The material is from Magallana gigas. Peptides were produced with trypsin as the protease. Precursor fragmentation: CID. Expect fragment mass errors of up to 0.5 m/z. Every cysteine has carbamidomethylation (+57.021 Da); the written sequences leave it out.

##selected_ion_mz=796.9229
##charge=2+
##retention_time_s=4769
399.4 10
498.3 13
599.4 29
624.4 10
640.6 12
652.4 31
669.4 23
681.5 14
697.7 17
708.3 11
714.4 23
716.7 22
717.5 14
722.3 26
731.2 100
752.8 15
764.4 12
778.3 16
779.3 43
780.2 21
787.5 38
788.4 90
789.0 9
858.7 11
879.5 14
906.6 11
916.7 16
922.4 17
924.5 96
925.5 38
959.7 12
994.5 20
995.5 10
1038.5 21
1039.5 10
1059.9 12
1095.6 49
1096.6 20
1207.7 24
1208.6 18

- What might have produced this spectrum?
  VVDALGNPIDGRGPVN
Certainty: confident, 99%

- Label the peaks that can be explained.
  498.3 -> b5, 599.4 -> y6, 640.6 -> y13 2+, 652.4 -> b7-NH3, 669.4 -> b7, 681.5 -> b14 2+, 714.4 -> y7, 731.2 -> b15 2+, 788.4 -> precursor-H2O 2+, 879.5 -> b9, 924.5 -> y9, 925.5 -> y9 isotope, 994.5 -> b10, 995.5 -> b10 isotope, 1038.5 -> y10, 1039.5 -> y10 isotope, 1095.6 -> y11, 1096.6 -> y11 isotope, 1207.7 -> b12, 1208.6 -> y12